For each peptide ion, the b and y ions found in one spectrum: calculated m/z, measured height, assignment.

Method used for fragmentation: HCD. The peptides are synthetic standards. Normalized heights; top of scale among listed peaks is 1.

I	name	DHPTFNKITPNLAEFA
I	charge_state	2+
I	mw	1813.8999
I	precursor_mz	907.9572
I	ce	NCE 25
# Product m/z	int	Annotation
237.123	0.10	y2
253.093	1.00	b2
350.146	0.03	b3
366.166	0.03	y3
437.203	0.02	y4
451.194	0.03	b4
550.287	0.02	y5
598.262	0.03	b5
633.317	0.03	b11(2+)
689.859	0.16	b12(2+)
712.305	0.03	b6
725.378	0.29	b13(2+)
761.383	0.26	y7
781.914	0.21	y14(2+)
789.899	0.71	b14(2+)
840.400	0.03	b7
850.444	0.07	y15(2+)
862.430	0.10	y8
863.433	0.40	b15(2+)
953.484	0.09	b8
1054.532	0.19	b9
1103.609	0.02	y10
1217.652	0.03	y11
1364.721	0.03	y12
1378.711	0.03	b12
1449.749	0.03	b13
1562.821	0.29	y14
1578.791	0.02	b14

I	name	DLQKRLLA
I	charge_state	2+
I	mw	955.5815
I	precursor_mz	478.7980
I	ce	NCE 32
# Product m/z	int	Annotation
203.139	0.09	y2
229.118	0.22	b2
321.190	0.09	b5(2+)
357.177	0.05	b3
364.742	0.16	y6(2+)
377.732	0.11	b6(2+)
421.285	0.42	y7(2+)
434.274	0.12	b7(2+)
472.324	0.26	y4
485.272	0.20	b4
600.419	0.77	y5
641.373	0.12	b5
728.478	1.00	y6
754.457	0.08	b6

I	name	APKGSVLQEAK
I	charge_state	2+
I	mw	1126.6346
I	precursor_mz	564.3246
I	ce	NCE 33
# Product m/z	int	Annotation
147.113	0.17	y1
169.097	0.19	b2
218.150	0.25	y2
297.192	0.06	b3
347.193	0.11	y3
354.214	0.06	b4
391.232	0.03	b8(2+)
455.753	0.02	b9(2+)
475.251	0.11	y4
480.280	0.42	y9(2+)
528.806	0.58	y10(2+)
540.314	0.06	b6
588.335	0.15	y5
653.398	0.08	b7
687.404	0.07	y6
774.436	0.15	y7
781.457	0.05	b8
831.457	1.00	y8
910.499	0.10	b9
959.552	0.51	y9
981.536	0.04	b10
1056.605	0.04	y10

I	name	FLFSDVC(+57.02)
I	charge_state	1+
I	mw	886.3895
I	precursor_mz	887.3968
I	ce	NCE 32
# Product m/z	int	Annotation
179.048	0.64	y1
261.160	1.00	b2
278.117	0.41	y2
393.144	0.05	y3
408.228	0.18	b3
480.176	0.07	y4
495.260	0.05	b4
610.287	0.21	b5
627.244	0.04	y5
709.356	0.02	b6

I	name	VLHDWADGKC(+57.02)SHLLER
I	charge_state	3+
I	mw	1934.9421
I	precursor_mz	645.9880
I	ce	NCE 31
# Product m/z	int	Annotation
175.119	0.79	y1
213.160	0.10	b2
233.126	0.08	b4(2+)
304.162	0.17	y2
334.198	0.10	y5(2+)
350.219	0.50	b3
377.714	0.10	y6(2+)
417.246	0.27	y3
457.729	0.23	y7(2+)
465.246	0.23	b4
521.777	0.06	y8(2+)
530.330	0.31	y4
550.287	0.87	y9(2+)
607.801	0.27	y10(2+)
643.320	0.46	y11(2+)
651.325	0.12	b5
667.389	0.29	y5
736.359	1.00	y12(2+)
754.421	0.48	y6
760.359	0.08	b13(2+)
793.873	1.00	y13(2+)
837.389	0.17	b7
862.402	0.63	y14(2+)
894.410	0.06	b8
914.451	0.75	y7
1099.568	0.19	y9
1214.595	0.13	y10
1285.632	0.08	y11

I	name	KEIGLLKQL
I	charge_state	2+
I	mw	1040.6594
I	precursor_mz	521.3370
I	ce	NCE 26
# Product m/z	int	Annotation
132.102	0.11	y1
258.145	0.14	b2
260.160	0.49	y2
371.229	0.35	b3
388.255	0.36	y3
391.760	0.04	b7(2+)
455.790	0.59	b8(2+)
457.289	0.04	y8(2+)
501.340	0.28	y4
541.334	0.35	b5
614.424	0.05	y5
654.419	0.62	b6
671.445	0.53	y6
782.513	1.00	b7
784.529	0.77	y7
910.572	0.04	b8
913.572	0.68	y8

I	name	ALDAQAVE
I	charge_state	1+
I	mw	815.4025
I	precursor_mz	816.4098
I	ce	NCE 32
# Product m/z	int	Annotation
148.060	0.10	y1
185.128	0.29	b2
247.129	0.08	y2
300.155	1.00	b3
318.166	0.04	y3
371.193	0.67	b4
446.225	0.11	y4
499.251	0.43	b5
570.288	0.69	b6
669.357	0.12	b7

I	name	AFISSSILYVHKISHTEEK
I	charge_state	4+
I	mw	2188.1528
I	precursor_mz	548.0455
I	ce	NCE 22
# Product m/z	int	Annotation
147.113	0.03	y1
219.113	0.48	b2
276.155	0.03	y2
332.197	0.09	b3
419.229	0.03	b4
457.574	0.01	y11(3+)
486.261	0.03	y8(2+)
495.268	0.02	y12(3+)
532.963	0.03	y13(3+)
554.791	0.03	y9(2+)
561.974	0.08	y14(3+)
590.984	0.21	y15(3+)
593.293	0.02	b6
604.325	0.06	y10(2+)
619.995	0.80	y16(3+)
657.690	1.00	y17(3+)
685.857	0.11	y11(2+)
706.377	0.02	b7
706.713	0.04	y18(3+)
742.399	0.17	y12(2+)
798.941	0.07	y13(2+)
842.457	0.10	y14(2+)
885.973	0.21	y15(2+)
929.489	0.21	y16(2+)

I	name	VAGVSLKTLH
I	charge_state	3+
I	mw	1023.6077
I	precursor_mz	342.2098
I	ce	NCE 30
# Product m/z	int	Annotation
156.077	1.00	y1
171.113	0.14	b2
228.134	0.11	b3
269.161	0.23	y2
306.197	0.07	y5(2+)
349.713	0.52	y6(2+)
370.208	0.33	y3
399.248	0.13	y7(2+)
427.758	0.22	y8(2+)
463.277	0.22	y9(2+)
498.303	0.40	y4
611.388	0.26	y5
698.420	0.63	y6
797.488	0.07	y7

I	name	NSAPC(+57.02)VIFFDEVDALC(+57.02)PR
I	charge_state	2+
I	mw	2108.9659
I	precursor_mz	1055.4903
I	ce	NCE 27
# Product m/z	int	Annotation
202.082	0.29	b2
272.172	0.27	y2
273.119	0.25	b3
432.202	0.44	y3
530.203	0.04	b5
545.286	0.09	y4
616.324	0.27	y5
629.271	0.16	b6
731.350	0.19	y6
742.355	0.17	b7
830.419	0.12	y7
889.424	0.04	b8
919.434	1.00	y15(2+)
954.953	0.07	y16(2+)
959.461	0.17	y8
1074.488	0.41	y9
1221.557	0.57	y10
1368.625	1.00	y11
1481.709	0.59	y12
1580.778	0.15	y13
1740.808	0.05	y14
1837.861	0.29	y15